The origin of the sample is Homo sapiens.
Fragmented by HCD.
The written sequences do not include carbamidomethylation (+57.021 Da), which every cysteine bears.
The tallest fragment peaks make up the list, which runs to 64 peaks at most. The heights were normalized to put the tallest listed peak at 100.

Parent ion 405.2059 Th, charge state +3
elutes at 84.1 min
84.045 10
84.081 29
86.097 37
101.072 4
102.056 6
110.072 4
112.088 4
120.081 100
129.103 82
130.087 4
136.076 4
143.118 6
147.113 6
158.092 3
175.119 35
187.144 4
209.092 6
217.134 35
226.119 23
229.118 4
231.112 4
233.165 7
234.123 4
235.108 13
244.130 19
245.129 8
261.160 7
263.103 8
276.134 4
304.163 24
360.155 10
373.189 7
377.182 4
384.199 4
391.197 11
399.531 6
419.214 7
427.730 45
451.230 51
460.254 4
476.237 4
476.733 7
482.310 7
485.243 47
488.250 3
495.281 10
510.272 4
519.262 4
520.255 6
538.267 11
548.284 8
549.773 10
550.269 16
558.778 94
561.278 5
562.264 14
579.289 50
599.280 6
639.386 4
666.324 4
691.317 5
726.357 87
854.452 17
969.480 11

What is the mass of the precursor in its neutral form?
1212.596 Da = 3 × (m/z − 1.00728).

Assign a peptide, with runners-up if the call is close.
PFDKFQFER 99%

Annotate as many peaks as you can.
m/z 120.081: immonium F
m/z 558.778: y8++
m/z 726.357: y5
m/z 451.230: y3
m/z 579.289: y4
m/z 485.243: y7++
m/z 427.730: y6++
m/z 217.134: a2
m/z 175.119: y1
m/z 84.081: immonium K-NH3
m/z 304.163: y2
m/z 226.119: y3++
m/z 244.130: internal-DK
m/z 854.452: y6
m/z 550.269: y8-NH3++
m/z 562.264: y4-NH3
m/z 235.108: internal-FD-CO
m/z 969.480: y7
m/z 391.197: internal-FDK
m/z 538.267: internal-FDKF
m/z 360.155: b3
m/z 84.045: immonium E-H2O
m/z 549.773: y8-H2O++
m/z 263.103: internal-FD
m/z 245.129: b2
m/z 373.189: b6-H2O++
m/z 476.733: y7-NH3++
m/z 419.214: y6-NH3++
m/z 399.531: p-NH3+++
m/z 102.056: immonium E
m/z 561.278: y4-H2O
m/z 112.088: immonium R-NH3
m/z 276.134: internal-FQ
m/z 460.254: a4
m/z 101.072: immonium Q
m/z 476.237: y7-H2O++
m/z 488.250: b4
m/z 158.092: y1-NH3

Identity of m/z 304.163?
Peak m/z 304.163 -> y2: the last 2 residues (ER), charge 1+.

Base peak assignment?
m/z 120.081 is labelled immonium F, which refers to the immonium ion of phenylalanine.

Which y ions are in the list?
y1, y2, y3, y4, y5, y6, y7 and y8.

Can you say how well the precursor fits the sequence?
By calculation the m/z is 405.2049, which means an error of +2.6 ppm.